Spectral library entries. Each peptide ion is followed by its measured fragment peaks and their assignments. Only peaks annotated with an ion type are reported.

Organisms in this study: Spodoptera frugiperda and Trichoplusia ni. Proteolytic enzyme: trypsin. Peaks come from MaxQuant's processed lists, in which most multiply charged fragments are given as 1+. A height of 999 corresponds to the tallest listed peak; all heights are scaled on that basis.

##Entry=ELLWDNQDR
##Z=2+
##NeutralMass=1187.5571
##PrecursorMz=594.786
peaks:
{158.092, 62} (y1-NH3);{159.092, 574} (imm. W);{175.119, 517} (y1);{199.180, 212} (int LL-CO)
{215.139, 999} (a2);{225.123, 142} (b2-H2O);{227.175, 61} (int LL);{243.133, 468} (b2)
{272.175, 108} (int LW-CO);{290.142, 57} (y2);{300.171, 57} (int LW);{418.204, 56} (y3)
{515.218, 76} (y4-NH3);{532.247, 580} (y4);{630.245, 70} (y5-NH3);{647.273, 680} (y5)
{816.326, 145} (y6-NH3);{833.352, 810} (y6);{946.435, 354} (y7)
Probability correct: 99%